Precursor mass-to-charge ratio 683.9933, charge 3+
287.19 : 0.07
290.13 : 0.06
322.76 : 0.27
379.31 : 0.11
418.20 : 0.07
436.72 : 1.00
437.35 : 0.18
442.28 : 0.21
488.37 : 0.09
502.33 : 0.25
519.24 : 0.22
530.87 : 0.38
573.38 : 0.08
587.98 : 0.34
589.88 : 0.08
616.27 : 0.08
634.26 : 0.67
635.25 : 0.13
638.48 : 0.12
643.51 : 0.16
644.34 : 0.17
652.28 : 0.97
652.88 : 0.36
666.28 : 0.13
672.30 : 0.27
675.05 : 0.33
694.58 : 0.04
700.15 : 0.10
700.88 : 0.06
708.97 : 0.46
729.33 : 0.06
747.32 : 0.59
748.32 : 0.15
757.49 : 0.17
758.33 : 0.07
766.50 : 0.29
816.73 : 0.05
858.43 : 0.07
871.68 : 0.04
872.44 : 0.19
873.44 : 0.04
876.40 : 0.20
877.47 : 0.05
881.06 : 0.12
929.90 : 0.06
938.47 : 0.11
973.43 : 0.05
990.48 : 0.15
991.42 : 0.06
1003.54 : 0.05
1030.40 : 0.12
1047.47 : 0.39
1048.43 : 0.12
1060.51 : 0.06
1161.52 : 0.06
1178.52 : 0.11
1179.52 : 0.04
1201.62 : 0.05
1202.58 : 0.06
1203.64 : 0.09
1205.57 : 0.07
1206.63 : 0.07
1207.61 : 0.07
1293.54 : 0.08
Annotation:
* 290.13 = y2
* 418.20 = y3
* 519.24 = y4
* 634.26 = y5
* 747.32 = y6
* 876.40 = y7
* 990.48 = y8
* 1047.47 = y9
* 1178.52 = y10
* 589.88 = y10++
* 1293.54 = y11
* 442.28 = b1
* 573.38 = b2
* 287.19 = b2++
* 644.34 = b3
* 322.76 = b3++
* 379.31 = b4++
* 872.44 = b5
* 436.72 = b5++
* 1003.54 = b6
* 502.33 = b6++
* 1060.51 = b7
* 530.87 = b7++
* 587.98 = b8++
* 652.28 = b9++
* 708.97 = b10++
* 766.50 = b11++
* 881.06 = b13++
* 938.47 = b14++
* 729.33 = y6-H2O
* 858.43 = y7-H2O
* 973.43 = y8-NH3
* 1030.40 = y9-NH3
* 1161.52 = y10-NH3
* 638.48 = y11-H2O++
* 643.51 = b9-H2O++
* 757.49 = b4 or b11-H2O++
* 635.25 = y5 isotope
* 748.32 = y6 isotope
* 873.44 = b5 isotope
* 877.47 = y7 isotope
* 991.42 = y8 isotope
* 1048.43 = y9 isotope
* 1179.52 = y10 isotope
What it could be: {"(tmtpro)-HMALDMGNEIDTQN(deam)R": "high"}
Modifications: a TMTpro tag on the N-terminus and deamidation on N14
Share of listed intensity explained: 80%
Species: Rattus norvegicus
Residues the ladder does not order: none

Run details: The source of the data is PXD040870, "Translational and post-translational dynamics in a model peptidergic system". Sample from Rattus norvegicus. Proteome and phosphoproteome of rat supraoptic nucleus (neuronal cell bodies) and neurointermediate lobe (axonal terminals) were compared between control rats and rats water-deprived for 48 hours. Samples were TMTpro 16-plex labelled, pooled and fractionated by high pH reversed-phase chromatography before LC-MS/MS. Recorded for this sample: strain: Sprague Dawley; material: supraoptic nucleus (neuronal cell bodies); group: treatments mixed within TMT plex: control and 48 h water deprivation; fraction: 13. The protease used was trypsin. Instrument and fragmentation method: Orbitrap Fusion Lumos, CID. Expect fragment mass errors of up to 0.5 m/z.